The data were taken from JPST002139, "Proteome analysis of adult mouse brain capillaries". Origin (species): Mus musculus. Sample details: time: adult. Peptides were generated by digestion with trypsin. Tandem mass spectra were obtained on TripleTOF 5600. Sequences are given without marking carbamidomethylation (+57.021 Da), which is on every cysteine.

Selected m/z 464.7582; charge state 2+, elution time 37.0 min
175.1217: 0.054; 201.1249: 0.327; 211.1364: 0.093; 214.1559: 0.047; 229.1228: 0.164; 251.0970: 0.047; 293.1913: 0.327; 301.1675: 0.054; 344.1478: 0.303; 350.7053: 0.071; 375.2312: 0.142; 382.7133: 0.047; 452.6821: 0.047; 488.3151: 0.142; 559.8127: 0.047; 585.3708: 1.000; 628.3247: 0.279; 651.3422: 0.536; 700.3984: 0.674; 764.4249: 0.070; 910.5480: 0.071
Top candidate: DLDPIVTR
Estimated probability: 99%
Modifications: none; Calculated monoisotopic mass: 927.5025 Da; Matched intensity: 71%; Bonds covered: 5 of 7; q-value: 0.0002; Protein: Laminin subunit alpha-1 (Lama1, P19137); Taxon: Mus musculus; Measured neutral mass: 927.502 Da; Order not shown by the fragments: D1-L2, V6-T7
Annotated peaks:
- y1, 175.12
- a2, 201.12
- b2, 229.12
- y5++, 293.19
- b3, 344.15
- y6++, 350.71
- y3, 375.23
- y4, 488.32
- y5, 585.37
- y6, 700.40